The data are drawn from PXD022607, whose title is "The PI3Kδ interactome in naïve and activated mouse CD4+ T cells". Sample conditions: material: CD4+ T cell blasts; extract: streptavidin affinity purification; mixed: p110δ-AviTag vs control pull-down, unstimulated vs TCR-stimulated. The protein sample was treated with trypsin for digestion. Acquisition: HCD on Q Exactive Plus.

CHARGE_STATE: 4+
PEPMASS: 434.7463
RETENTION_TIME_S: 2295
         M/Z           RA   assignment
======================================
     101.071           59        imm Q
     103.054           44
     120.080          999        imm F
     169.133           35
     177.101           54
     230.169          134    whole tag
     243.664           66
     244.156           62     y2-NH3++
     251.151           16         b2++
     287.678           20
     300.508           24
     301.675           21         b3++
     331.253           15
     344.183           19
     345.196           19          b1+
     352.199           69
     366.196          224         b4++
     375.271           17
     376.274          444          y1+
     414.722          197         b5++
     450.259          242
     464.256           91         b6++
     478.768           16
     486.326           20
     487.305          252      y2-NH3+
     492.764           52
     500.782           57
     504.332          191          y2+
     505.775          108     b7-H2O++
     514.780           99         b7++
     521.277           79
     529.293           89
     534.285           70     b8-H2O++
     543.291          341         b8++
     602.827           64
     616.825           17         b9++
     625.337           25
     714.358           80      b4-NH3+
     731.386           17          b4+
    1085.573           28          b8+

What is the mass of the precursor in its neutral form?
1734.956 Da, where the mass equals 4 times (m/z − 1.00728).

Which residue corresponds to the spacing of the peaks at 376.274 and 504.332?
With a residue mass of 128.059, glutamine (Q) matches the gap of 128.058.

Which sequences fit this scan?
(+229.16)-DRTEPVTGFQK(+229.16) (99%)

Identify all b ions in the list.
b1, b2, b3, b4, b5, b6, b7, b8 and b9.